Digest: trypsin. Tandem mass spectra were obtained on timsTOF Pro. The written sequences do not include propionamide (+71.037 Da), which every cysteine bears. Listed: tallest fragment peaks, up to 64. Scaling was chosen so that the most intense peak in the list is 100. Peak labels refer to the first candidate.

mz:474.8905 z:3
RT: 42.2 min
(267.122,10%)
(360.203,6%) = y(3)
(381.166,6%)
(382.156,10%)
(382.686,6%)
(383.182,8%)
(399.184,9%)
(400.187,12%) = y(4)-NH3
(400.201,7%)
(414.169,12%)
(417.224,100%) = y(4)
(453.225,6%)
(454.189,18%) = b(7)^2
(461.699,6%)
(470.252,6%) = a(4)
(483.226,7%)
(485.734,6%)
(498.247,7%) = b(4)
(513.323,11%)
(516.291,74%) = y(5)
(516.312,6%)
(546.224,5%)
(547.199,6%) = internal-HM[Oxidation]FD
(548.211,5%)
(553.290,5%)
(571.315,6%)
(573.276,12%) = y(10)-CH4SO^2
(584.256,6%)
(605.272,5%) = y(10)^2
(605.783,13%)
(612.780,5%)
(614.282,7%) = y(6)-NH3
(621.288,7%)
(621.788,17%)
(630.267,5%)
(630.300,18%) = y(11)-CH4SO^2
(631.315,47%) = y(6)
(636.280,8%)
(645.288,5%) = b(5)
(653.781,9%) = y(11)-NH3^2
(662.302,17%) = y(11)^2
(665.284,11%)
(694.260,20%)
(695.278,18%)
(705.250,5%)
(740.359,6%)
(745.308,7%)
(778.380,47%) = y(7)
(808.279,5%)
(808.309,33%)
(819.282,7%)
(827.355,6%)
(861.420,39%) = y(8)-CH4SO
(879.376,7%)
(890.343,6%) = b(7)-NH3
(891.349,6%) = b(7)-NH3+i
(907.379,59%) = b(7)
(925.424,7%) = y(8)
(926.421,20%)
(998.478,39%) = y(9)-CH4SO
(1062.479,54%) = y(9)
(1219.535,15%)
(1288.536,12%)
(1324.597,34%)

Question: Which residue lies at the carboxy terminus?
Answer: That is arginine (R).

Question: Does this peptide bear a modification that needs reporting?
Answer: Yes. To report: oxidation on M5.

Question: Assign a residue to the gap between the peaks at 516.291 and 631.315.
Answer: The spacing of 115.024 matches aspartate (D), whose residue mass is 115.027.

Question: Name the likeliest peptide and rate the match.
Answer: VNFHM[Oxidation]FDVGGQR [0.99]

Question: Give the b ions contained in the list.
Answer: b4, b5 and b7.

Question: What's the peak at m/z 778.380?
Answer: m/z 778.380 corresponds to y(7), i.e. the last 7 residues (FDVGGQR), charge 1+.

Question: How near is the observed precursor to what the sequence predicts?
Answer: m/z calculated: 474.8909. Resulting error: -0.9 ppm.